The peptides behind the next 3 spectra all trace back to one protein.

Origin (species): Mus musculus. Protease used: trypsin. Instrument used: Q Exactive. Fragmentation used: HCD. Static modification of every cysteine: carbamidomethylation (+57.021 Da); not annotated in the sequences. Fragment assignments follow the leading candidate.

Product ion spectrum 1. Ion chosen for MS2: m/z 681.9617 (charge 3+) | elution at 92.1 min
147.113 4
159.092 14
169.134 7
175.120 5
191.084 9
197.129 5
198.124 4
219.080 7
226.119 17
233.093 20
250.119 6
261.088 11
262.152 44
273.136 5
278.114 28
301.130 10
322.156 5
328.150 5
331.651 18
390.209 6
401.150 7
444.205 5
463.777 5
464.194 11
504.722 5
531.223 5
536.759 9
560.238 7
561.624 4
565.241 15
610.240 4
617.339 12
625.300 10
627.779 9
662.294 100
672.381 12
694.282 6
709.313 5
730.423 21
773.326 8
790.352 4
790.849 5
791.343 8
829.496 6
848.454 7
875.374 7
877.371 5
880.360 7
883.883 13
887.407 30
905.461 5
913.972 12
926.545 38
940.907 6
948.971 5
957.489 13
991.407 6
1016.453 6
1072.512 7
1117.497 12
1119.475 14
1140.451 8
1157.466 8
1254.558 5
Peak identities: 175.120: y1 | 262.152: y2 | 565.241: y5 | 662.294: y6 | 331.651: y6 2+ | 790.352: y7 | 887.407: y8 | 444.205: y8 2+ | 1016.453: y9 | 1117.497: y10 | 1254.558: y11 | 627.779: y11 2+ | 709.313: y12 2+ | 790.849: y13 2+ | 883.883: y14 2+ | 940.907: y15 2+ | 278.114: b2 | 464.194: b3 | 1157.466: b8 | 773.326: y7-NH3 | 875.374: y14-NH3 2+ | 261.088: b2-NH3 | 1140.451: b8-NH3 | 250.119: a2 | 198.124: PQ-CO internal | 226.119: PQ internal | 273.136: NW-CO internal | 301.130: NW internal | 328.150: TEP internal | 401.150: PGMD internal | 531.223: YHTE internal | 159.092: immonium W
Call: YNWYYHTEPQPGMDSR
Match probability: 99%

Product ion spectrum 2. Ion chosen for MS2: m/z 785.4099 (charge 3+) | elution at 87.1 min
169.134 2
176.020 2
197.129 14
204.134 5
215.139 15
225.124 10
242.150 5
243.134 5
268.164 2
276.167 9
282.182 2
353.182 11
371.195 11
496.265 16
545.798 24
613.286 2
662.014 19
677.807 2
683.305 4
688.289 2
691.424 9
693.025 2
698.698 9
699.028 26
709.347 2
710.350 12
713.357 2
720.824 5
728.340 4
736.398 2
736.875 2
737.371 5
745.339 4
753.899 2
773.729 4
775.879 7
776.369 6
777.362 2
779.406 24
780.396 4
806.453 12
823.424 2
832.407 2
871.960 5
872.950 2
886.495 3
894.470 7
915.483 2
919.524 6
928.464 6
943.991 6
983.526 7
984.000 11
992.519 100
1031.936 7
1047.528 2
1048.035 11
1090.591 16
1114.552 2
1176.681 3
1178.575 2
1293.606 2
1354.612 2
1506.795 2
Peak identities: 691.424: y6 | 806.453: y7 | 919.524: y8 | 1176.681: y10 | 1506.795: y13 | 753.899: y13 2+ | 871.960: y15 2+ | 915.483: y16 2+ | 943.991: y17 2+ | 992.519: y18 2+ | 662.014: y18 3+ | 243.134: b2 | 371.195: b3 | 832.407: b15 2+ | 983.526: y18-H2O 2+ | 984.000: y18-NH3 2+ | 1047.528: y19-H2O 2+ | 1048.035: y19-NH3 2+ | 225.124: b2-H2O | 353.182: b3-H2O | 709.347: b13-H2O 2+ | 215.139: a2 | 779.406: prec-H2O 3+ | 242.150: LQ internal
Call: ELQPGSHVQSDKEIDAFVRAK
Match probability: 99%

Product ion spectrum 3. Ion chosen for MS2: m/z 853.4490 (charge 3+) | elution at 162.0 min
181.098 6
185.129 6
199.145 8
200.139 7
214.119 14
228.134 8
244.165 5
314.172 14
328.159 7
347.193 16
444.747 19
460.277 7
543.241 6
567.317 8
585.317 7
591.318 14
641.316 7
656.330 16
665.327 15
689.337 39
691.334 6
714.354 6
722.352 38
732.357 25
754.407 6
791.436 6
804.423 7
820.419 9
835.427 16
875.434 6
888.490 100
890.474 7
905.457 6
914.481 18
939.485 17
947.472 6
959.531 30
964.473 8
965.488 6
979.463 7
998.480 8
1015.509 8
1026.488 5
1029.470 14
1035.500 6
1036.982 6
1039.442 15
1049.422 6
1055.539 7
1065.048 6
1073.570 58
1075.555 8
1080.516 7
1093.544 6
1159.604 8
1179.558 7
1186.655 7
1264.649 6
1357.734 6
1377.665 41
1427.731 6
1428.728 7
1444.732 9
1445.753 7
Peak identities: 347.193: y3 | 460.277: y4 | 591.318: y5 | 791.436: y7 | 888.490: y8 | 444.747: y8 2+ | 959.531: y9 | 1073.570: y10 | 1186.655: y11 | 1357.734: y13 | 1444.732: y14 | 820.419: y24 3+ | 199.145: b2 | 314.172: b3 | 585.317: b6 | 732.357: b7 | 1015.509: b10 | 1427.731: y14-NH3 | 567.317: b6-H2O | 714.354: b7-H2O | 185.129: IA internal | 200.139: NL-CO internal | 228.134: NL internal | 1428.728: y14-NH3 isotope
Call: VVDASIM[+15.9949]PSVVSGNLNAPTVMIAEK
Match probability: 99%

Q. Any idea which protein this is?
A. Choline dehydrogenase, mitochondrial (Chdh, Q8BJ64).

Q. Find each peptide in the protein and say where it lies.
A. YNWYYHTEPQPGMDSR (105-120), ELQPGSHVQSDKEIDAFVRAK (487-507), VVDASIMPSVVSGNLNAPTVMIAEK (544-568).

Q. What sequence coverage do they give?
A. The sequence coverage is 62 of 596 residues, equal to 10%.